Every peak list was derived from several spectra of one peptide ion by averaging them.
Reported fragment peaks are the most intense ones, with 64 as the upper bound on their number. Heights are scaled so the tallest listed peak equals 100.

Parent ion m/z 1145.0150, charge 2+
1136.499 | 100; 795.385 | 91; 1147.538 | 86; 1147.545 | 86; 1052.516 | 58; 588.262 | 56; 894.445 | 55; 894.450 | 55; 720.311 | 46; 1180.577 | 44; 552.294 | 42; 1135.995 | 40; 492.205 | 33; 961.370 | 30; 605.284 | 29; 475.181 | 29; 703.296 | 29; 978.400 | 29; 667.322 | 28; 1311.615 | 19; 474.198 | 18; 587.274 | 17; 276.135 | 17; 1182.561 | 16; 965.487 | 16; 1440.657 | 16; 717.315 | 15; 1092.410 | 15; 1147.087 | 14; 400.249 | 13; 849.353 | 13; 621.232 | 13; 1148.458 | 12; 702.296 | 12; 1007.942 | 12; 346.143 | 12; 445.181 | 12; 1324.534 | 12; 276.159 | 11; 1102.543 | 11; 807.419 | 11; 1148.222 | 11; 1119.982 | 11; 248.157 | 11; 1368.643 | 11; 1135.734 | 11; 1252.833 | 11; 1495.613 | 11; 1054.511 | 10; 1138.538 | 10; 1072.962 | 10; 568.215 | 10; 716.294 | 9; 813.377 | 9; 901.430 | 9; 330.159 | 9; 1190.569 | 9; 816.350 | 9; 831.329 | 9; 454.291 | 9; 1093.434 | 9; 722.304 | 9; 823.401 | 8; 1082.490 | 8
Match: QFSELDEEMQSAVQDYLEK (confidence 0.99)
Chemical formula: C98H149N23O38S
Explained intensity: 62%
Cleavages seen: 14 of 18
Stretches of unproven order: Q1-F2, S3-E4, Y16-L17, E18-K19
Peaks accounted for:
276.135,b(2)+
276.159,y(2)+
330.159,int(SEL)
346.143,b(3)-NH3+
474.198,b(4)-H2O+
475.181,b(4)-NH3+
492.205,b(4)+
552.294,y(4)+
587.274,b(5)-H2O+
588.262,b(5)-NH3+
605.284,b(5)+
667.322,y(5)+
702.296,b(6)-H2O+
703.296,b(6)-NH3+
720.311,b(6)+
795.385,y(6)+
849.353,b(7)+
894.450,y(7)+
961.370,b(8)-NH3+
965.487,y(8)+
978.400,b(8)+
1052.516,y(9)+
1092.410,b(9)-NH3+
1135.995,p-H2O++
1136.499,p-NH3++
1180.577,y(10)+
1311.615,y(11)+
1324.534,b(11)+
1440.657,y(12)+

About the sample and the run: The sample was obtained from Zea mays. The data were collected using CID fragmentation.